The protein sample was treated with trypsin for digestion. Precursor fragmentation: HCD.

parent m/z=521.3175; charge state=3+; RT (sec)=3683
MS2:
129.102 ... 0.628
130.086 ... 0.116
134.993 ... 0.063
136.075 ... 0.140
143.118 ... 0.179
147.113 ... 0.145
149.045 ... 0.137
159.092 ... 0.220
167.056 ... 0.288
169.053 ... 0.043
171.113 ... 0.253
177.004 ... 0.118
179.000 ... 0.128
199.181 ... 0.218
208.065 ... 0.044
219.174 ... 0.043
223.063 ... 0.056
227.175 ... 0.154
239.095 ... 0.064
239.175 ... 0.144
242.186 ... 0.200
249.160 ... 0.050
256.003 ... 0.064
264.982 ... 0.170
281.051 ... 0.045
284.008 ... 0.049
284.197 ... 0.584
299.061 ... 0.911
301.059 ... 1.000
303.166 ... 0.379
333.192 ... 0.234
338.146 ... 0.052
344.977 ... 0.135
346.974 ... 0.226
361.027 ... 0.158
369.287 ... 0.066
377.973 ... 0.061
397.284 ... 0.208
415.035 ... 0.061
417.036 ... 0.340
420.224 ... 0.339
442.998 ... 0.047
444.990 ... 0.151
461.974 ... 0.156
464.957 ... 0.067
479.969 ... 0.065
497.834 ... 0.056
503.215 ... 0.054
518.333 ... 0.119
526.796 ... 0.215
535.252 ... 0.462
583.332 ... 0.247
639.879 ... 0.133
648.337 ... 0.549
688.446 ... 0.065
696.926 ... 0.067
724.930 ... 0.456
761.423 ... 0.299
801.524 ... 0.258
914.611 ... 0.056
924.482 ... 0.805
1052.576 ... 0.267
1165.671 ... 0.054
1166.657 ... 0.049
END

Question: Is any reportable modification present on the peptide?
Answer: Nope.

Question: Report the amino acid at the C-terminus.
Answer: Lysine, written K.

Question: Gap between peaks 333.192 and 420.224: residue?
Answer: The peaks are 87.032 apart, matching serine (S) with residue mass 87.032.

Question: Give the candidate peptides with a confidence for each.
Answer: LGLLLKYILDSWK
Est. probability: 0.99
Next best: -

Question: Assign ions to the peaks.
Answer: {"y1-H2O": 129.102, "y1-NH3": 130.086, "immonium Y": 136.075, "a2": 143.118, "y1": 147.113, "immonium W": 159.092, "b2": 171.113, "internal-LL-CO": 199.181, "internal-LL": 227.175, "internal-LK": 242.186, "b3": 284.197, "y2": 333.192, "a4": 369.287, "b4": 397.284, "y3": 420.224, "internal-LLKY": 518.333, "y8++": 526.796, "y4": 535.252, "y9++": 583.332, "y10++": 639.879, "y5": 648.337, "y12++": 724.930, "y6": 761.423, "b7": 801.524, "b8": 914.611, "y7": 924.482, "y8": 1052.576, "y9": 1165.671}